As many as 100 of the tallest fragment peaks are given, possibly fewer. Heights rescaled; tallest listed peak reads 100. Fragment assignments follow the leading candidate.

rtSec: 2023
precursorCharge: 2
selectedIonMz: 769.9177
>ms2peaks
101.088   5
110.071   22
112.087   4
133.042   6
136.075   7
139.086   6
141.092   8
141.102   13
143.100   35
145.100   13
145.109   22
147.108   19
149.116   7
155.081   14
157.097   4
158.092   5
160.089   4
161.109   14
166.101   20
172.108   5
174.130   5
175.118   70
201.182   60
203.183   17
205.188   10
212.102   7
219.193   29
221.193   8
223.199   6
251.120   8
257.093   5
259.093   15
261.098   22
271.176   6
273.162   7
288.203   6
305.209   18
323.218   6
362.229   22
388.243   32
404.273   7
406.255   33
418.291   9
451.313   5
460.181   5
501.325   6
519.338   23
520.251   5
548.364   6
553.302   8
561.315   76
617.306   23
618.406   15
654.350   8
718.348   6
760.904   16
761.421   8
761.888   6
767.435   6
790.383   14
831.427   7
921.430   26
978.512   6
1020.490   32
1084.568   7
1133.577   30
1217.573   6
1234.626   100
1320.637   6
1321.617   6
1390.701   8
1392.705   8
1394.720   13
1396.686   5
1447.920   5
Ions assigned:
mz,ion
175.118,y1 +R
288.203,y2 +I
561.315,y4 +C(+57.02)I
790.383,y6 +ND
921.430,y7 +M
1020.490,y8 +V
1133.577,y9 +I
406.255,b1 +(+304.21)-T
519.338,b2 +I
618.406,b3 +V
978.512,b6 +MND
158.092,y1-NH3
271.176,y2-NH3
501.325,b2-H2O
1234.626,b8-NH3
760.904,precursor-H2O++
761.421,precursor-NH3++
460.181,int(VMND)
112.087,imm R-NH3
133.042,imm C(cam)
305.209,cleaved tag
Peptide call: (+304.21)-TIVMNDC(+57.02)IIR
Certainty: 0.99
Also possible: nothing close
Mods: an iTRAQ 8-plex tag on the N-terminus and carbamidomethylation on C7
Backbone bonds with an ion: 7 of 9
Measured neutral mass: 1537.821 Da
Residues whose order the peaks leave open: N5-D6, C7-I8

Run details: For digestion, trypsin was used. For these measurements the instrument was Q Exactive.